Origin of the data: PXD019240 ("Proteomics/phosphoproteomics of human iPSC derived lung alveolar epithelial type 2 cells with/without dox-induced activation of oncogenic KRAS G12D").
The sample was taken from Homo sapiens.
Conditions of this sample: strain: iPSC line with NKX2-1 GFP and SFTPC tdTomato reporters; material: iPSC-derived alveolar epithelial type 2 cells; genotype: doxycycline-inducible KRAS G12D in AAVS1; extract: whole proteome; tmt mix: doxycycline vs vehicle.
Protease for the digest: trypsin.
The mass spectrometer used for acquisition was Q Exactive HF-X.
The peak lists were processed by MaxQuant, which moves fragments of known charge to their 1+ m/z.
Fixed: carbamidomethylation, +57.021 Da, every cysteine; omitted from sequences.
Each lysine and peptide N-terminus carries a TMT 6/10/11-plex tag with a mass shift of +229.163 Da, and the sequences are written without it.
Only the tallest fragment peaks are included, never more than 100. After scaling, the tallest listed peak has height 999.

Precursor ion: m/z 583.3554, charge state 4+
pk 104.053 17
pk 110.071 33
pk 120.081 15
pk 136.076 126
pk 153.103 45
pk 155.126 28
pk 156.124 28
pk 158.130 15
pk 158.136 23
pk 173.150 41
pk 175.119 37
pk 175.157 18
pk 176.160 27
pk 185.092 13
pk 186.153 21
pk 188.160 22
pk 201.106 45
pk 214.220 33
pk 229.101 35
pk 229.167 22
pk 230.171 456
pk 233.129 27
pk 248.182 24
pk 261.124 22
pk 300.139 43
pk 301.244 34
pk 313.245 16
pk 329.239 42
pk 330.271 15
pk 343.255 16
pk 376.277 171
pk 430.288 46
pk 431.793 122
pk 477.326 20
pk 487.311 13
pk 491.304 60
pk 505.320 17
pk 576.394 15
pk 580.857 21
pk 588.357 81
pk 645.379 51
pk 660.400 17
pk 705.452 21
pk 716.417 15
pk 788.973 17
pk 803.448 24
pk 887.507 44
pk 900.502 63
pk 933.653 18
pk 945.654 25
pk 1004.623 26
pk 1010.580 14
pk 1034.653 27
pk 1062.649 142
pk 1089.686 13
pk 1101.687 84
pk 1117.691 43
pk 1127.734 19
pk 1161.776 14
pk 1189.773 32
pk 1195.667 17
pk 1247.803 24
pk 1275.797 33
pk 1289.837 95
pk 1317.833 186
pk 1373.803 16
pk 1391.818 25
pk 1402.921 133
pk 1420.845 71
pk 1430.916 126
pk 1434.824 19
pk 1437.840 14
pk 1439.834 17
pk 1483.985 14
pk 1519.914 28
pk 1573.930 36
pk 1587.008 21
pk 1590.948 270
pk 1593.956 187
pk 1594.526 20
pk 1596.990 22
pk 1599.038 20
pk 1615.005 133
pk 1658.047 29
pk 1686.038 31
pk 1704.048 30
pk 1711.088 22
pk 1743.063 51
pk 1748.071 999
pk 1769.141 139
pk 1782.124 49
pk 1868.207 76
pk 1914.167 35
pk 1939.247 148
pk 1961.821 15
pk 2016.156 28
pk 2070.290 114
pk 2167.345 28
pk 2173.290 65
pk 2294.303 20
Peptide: MKNKQLPSAGPDK
Assignment confidence: 99%
Competing matches: nothing close
Mods: only the fixed ones
Calculated mass: 2329.3963 Da
Explained intensity: 30%
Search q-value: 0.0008
Taxon: Homo sapiens
Ions assigned: y1 (376.277) | y2 (491.304) | y3 (588.357) | y4 (645.379) | y5 (716.417) | y6 (803.448) | y7 (900.502) | b4 (1189.773) | b5 (1317.833) | b6 (1430.916) | b8 (1615.005) | b9 (1686.038) | b10 (1743.063) | b8-H2O (1596.990) | a4 (1161.776) | a5 (1289.837) | a6 (1402.921) | a8 (1587.008) | a9 (1658.047) | imm(M) (104.053) | cleaved tag (230.171)